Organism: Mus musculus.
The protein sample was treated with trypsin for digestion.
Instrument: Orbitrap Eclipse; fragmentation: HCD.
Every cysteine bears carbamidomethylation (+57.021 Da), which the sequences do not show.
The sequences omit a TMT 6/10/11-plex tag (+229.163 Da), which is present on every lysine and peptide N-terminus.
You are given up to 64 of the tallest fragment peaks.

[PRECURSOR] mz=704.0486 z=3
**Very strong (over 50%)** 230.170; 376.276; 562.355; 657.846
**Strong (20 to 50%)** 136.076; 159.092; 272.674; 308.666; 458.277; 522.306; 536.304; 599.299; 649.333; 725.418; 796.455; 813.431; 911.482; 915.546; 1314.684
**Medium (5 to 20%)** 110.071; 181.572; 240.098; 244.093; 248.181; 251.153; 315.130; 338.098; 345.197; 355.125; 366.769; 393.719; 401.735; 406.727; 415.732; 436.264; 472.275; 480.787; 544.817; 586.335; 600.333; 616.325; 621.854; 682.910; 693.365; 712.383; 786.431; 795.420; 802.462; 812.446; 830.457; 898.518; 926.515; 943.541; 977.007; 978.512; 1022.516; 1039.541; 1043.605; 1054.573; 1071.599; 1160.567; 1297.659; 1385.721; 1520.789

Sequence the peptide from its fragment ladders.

The precursor has m/z 704.0486 and charge 3+, which gives a neutral mass of 2109.124 Da.

Start at 19.018 (water plus a proton) and follow the y series from the C-terminus:
y1 376.276: +357.258 = K(+229.16)
y2 562.355: +186.079 = W
y3 725.418: +163.063 = Y
y4 796.455: +71.037 = A
y5 911.482: +115.027 = D
y6 1039.541: +128.059 = Q
Last y ion to whole peptide (MH+): 1070.59 = a stretch of undetermined residues

b series, N-terminal residue first, counted from a proton (1.007):
b1 345.197: +344.190 = D with the terminal +229.16
b3 616.325: +271.128 = a gap, perhaps D + R
b5 830.457: +214.132 = a gap, perhaps L/I + T
b6 943.541: +113.084 = L/I
b7 1071.599: +128.058 = Q
b9 1314.684: +243.085 = a gap, perhaps D + Q, or E + N, or G + W
b10 1385.721: +71.037 = A
Beyond the last b ion, up to the whole peptide (MH+, less water): 706.40 = a stretch of undetermined residues

The steps fix D[271.128 Da][214.132 Da]LQQDAYWK, where a mass stands for residues that they leave open. Leu and Ile weigh the same, so both are written L.

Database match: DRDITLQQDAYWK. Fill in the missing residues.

The gap of 271.128 is RD, calculated 271.128.
The gap of 214.132 is IT, calculated 214.132.
Peptide mass: 2109.126 Da (calculated).

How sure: almost certain, 99%
Assigned peaks:
136.076: imm. Y
159.092: imm. W
230.170: cleaved tag
244.093: int(QD)
251.153: b2++
308.666: b3++
315.130: int(QDA)
345.197: b1
376.276: y1
406.727: b5-H2O++
415.732: b5++
472.275: b6++
536.304: b7++
562.355: y2
599.299: b3-NH3
600.333: b8++
616.325: b3
649.333: b9-NH3++
657.846: b9++
693.365: b10++
712.383: b4-NH3
725.418: y3
796.455: y4
802.462: a5
812.446: b5-H2O
813.431: b5-NH3
830.457: b5
911.482: y5
915.546: a6
926.515: b6-NH3
943.541: b6
1022.516: y6-NH3
1039.541: y6
1043.605: a7
1054.573: b7-NH3
1071.599: b7
1297.659: b9-NH3
1314.684: b9
1385.721: b10